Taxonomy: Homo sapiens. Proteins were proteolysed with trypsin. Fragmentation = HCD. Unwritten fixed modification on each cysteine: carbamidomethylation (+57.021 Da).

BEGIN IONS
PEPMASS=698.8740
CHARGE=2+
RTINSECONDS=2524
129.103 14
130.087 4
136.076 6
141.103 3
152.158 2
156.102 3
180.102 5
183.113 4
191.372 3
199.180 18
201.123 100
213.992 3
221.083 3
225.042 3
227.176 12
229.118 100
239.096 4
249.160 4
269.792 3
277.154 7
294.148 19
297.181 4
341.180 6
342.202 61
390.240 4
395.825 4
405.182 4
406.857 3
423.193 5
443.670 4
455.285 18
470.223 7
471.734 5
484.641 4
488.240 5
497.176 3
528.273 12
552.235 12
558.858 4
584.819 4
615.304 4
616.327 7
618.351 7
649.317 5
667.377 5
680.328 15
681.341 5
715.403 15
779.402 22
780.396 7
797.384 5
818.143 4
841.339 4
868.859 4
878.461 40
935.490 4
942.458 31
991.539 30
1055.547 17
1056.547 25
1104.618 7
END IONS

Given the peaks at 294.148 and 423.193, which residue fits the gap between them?
That is a gap of 129.045, so it matches glutamate (E) (residue mass 129.043).

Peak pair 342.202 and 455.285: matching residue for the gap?
A difference of 113.083 is observed; it matches leucine or isoleucine (L/I), residue mass 113.084.

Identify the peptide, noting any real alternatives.
DIILYVKEEM[+15.9949]K (99%)

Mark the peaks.
ion	m/z
y2	294.148
y3	423.193
y4	552.235
y5	680.328
y6	779.402
y7	942.458
y7^2+	471.734
y8	1055.547
y8^2+	528.273
y9^2+	584.819
b2	229.118
b3	342.202
b4	455.285
b5	618.351
y1-18	129.103
y1-17	130.087
y3-18	405.182
y5-64	616.327
y6-64	715.403
y7-64	878.461
a2	201.123
internal II-28	199.180
internal II	227.176
internal LY-28	249.160
internal LY	277.154
internal ILY	390.240
imm(Y)	136.076

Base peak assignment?
The signal at m/z 201.123 is annotated a2: the first 2 residues (DI), charge 1+, minus CO.